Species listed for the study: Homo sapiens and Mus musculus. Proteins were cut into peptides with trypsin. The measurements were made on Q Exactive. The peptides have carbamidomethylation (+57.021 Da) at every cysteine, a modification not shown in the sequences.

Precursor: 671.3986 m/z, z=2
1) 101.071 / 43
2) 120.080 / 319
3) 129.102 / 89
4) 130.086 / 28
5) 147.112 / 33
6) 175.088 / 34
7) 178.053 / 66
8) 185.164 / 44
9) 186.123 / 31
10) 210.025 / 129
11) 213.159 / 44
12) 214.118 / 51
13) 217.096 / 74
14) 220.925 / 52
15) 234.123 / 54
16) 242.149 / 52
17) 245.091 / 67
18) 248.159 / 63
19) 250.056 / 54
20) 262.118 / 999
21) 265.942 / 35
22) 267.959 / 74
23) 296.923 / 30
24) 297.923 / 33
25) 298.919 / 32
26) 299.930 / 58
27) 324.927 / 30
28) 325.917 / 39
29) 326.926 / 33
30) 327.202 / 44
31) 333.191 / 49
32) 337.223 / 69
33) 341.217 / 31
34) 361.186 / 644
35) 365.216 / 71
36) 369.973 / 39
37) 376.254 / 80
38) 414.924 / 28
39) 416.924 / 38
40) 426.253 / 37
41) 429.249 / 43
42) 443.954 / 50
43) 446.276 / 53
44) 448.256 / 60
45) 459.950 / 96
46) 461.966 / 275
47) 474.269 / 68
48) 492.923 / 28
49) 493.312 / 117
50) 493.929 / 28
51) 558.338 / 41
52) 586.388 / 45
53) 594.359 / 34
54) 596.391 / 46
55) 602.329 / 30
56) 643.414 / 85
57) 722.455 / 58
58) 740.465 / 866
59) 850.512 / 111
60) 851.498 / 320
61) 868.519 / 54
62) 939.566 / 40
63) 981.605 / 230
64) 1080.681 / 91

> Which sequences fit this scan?
1. FNVIQPGPIKTK | secure, 99%

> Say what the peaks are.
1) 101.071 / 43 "Imm-Q"
2) 120.080 / 319 "Imm-F"
3) 129.102 / 89 "y1-H2O"
4) 130.086 / 28 "y1-NH3"
5) 147.112 / 33 "y1"
6) 175.088 / 34 "unknown"
7) 178.053 / 66 "unknown"
8) 185.164 / 44 "int(VI-CO)"
9) 186.123 / 31 "int(NV-CO)"
10) 210.025 / 129 "unknown"
11) 213.159 / 44 "int(VI)"
12) 214.118 / 51 "int(NV)"
13) 217.096 / 74 "unknown"
14) 220.925 / 52 "unknown"
15) 234.123 / 54 "a2"
16) 242.149 / 52 "int(IQ)"
17) 245.091 / 67 "b2-NH3"
18) 248.159 / 63 "y2"
19) 250.056 / 54 "unknown"
20) 262.118 / 999 "b2"
21) 265.942 / 35 "unknown"
22) 267.959 / 74 "unknown"
23) 296.923 / 30 "unknown"
24) 297.923 / 33 "unknown"
25) 298.919 / 32 "unknown"
26) 299.930 / 58 "unknown"
27) 324.927 / 30 "unknown"
28) 325.917 / 39 "unknown"
29) 326.926 / 33 "unknown"
30) 327.202 / 44 "int(NVI)"
31) 333.191 / 49 "a3"
32) 337.223 / 69 "unknown"
33) 341.217 / 31 "int(VIQ)"
34) 361.186 / 644 "b3"
35) 365.216 / 71 "int(PGPI)"
36) 369.973 / 39 "unknown"
37) 376.254 / 80 "y3"
38) 414.924 / 28 "unknown"
39) 416.924 / 38 "unknown"
40) 426.253 / 37 "y8-NH3²⁺"
41) 429.249 / 43 "unknown"
42) 443.954 / 50 "unknown"
43) 446.276 / 53 "a4"
44) 448.256 / 60 "unknown"
45) 459.950 / 96 "unknown"
46) 461.966 / 275 "unknown"
47) 474.269 / 68 "b4"
48) 492.923 / 28 "unknown"
49) 493.312 / 117 "int(PGPIK)"
50) 493.929 / 28 "unknown"
51) 558.338 / 41 "unknown"
52) 586.388 / 45 "y5"
53) 594.359 / 34 "int(PGPIKT)"
54) 596.391 / 46 "unknown"
55) 602.329 / 30 "b5"
56) 643.414 / 85 "y6"
57) 722.455 / 58 "y7-H2O"
58) 740.465 / 866 "y7"
59) 850.512 / 111 "y8-H2O"
60) 851.498 / 320 "y8-NH3"
61) 868.519 / 54 "y8"
62) 939.566 / 40 "unknown"
63) 981.605 / 230 "y9"
64) 1080.681 / 91 "y10"

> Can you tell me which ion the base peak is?
The m/z 262.118 peak is b2, meaning the first 2 residues (FN), charge 1+.

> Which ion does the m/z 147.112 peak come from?
The signal at m/z 147.112 is annotated y1: the last residue (K), charge 1+.

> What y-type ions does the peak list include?
y1, y2, y3, y5, y6, y7, y8, y9 and y10.

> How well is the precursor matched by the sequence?
+0.8 ppm, based on a calculated m/z of 671.3981.